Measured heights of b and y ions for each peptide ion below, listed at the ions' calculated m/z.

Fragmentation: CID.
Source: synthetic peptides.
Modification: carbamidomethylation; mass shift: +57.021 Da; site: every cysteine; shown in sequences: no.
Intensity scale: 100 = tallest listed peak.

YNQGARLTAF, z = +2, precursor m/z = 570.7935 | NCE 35
166.086 6 y1+
237.123 16 y2+
278.114 15 b2+
338.171 4 y3+
406.172 14 b3+
432.240 17 y8++
451.255 11 y4+
452.735 10 b8++
463.194 3 b4+
488.254 100 b9++
489.262 12 y9++
534.231 8 b5+
607.356 10 y5+
678.393 4 y6+
690.332 13 b6+
735.415 29 y7+
803.416 11 b7+
863.473 23 y8+
904.464 25 b8+
975.501 15 b9+
977.516 4 y9+

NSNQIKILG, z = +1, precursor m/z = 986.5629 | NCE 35
430.302 6 y4+
444.184 8 b4+
543.386 2 y5+
557.268 26 b5+
671.445 1 y6+
685.363 8 b6+
785.488 3 y7+
798.447 89 b7+
872.520 3 y8+
911.531 100 b8+

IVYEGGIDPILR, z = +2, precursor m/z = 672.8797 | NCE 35
213.160 9 b2+
288.203 4 y2+
376.223 10 b3+
392.240 2 y7++
420.751 2 y8++
498.340 44 y4+
505.266 19 b4+
562.287 9 b5+
566.803 100 y10++
613.367 62 y5+
616.338 6 y11++
619.309 12 b6+
726.451 16 y6+
732.393 26 b7+
783.472 35 y7+
840.494 96 y8+
847.420 22 b8+
969.536 32 y9+
1057.556 4 b10+
1132.600 50 y10+
1170.641 6 b11+

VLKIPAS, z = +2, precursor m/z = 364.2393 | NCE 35
106.050 2 y1+
213.160 34 b2+
274.140 6 y3+
276.199 1 b5++
311.718 9 b6++
341.255 4 b3+
387.224 4 y4+
454.339 6 b4+
515.319 100 y5+
551.392 2 b5+
622.429 20 b6+
628.403 16 y6+

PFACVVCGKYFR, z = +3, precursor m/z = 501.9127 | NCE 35
245.128 9 b2+
316.166 3 b3+
335.687 1 y5++
415.703 4 y6++
465.237 3 y7++
476.196 2 b4+
485.251 7 y3+
510.244 1 b9++
514.771 4 y8++
575.265 5 b5+
594.786 17 y9++
630.305 100 y10++
670.367 5 y5+
674.333 4 b6+
703.839 46 y11++
830.398 6 y6+
929.466 2 y7+

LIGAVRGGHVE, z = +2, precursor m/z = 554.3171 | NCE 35
227.175 9 b2+
247.129 12 y2+
284.197 4 b3+
327.670 3 y6++
355.234 3 b4+
377.204 1 y7++
384.188 4 y3+
412.722 5 y8++
431.256 60 b9++
441.209 55 y4+
454.302 4 b5+
480.791 95 b10++
498.231 31 y5+
610.404 7 b6+
654.332 12 y6+
667.425 2 b7+
724.446 7 b8+
753.400 17 y7+
824.437 4 y8+
861.505 41 b9+
881.459 100 y9+
994.543 2 y10+

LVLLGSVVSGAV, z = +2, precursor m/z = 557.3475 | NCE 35
189.123 10 y2+
213.160 10 b2+
246.145 23 y3+
326.244 35 b3+
333.177 53 y4+
432.245 58 y5+
439.328 45 b4+
496.349 20 b5+
531.314 80 y6+
583.381 68 b6+
618.346 15 y7+
675.367 53 y8+
682.450 43 b7+
781.518 65 b8+
788.451 38 y9+
868.550 53 b9+
901.535 5 y10+
925.572 15 b10+
996.609 100 b11+

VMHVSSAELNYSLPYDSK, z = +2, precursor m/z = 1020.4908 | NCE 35
349.172 4 y3+
368.175 14 b3+
467.243 10 b4+
512.235 5 y4+
554.276 10 b5+
609.288 100 y5+
616.292 2 b11++
641.308 7 b6+
659.808 3 b12++
664.822 4 y11++
700.341 2 y12++
712.345 12 b7+
716.350 2 b13++
722.372 21 y6+
787.373 3 y14++
809.404 25 y7+
836.907 3 y15++
841.387 18 b8+
846.409 2 b15++
903.922 4 b16++
905.436 54 y16++
947.438 12 b17++
954.471 33 b9+
970.957 5 y17++
972.467 23 y8+
1068.514 21 b10+
1086.510 29 y9+
1199.594 19 y10+
1231.578 27 b11+
1318.610 17 b12+
1328.637 20 y11+
1399.674 15 y12+
1431.694 62 b13+
1486.706 15 y13+
1573.738 33 y14+
1672.807 8 y15+
1691.810 4 b15+
1806.837 8 b16+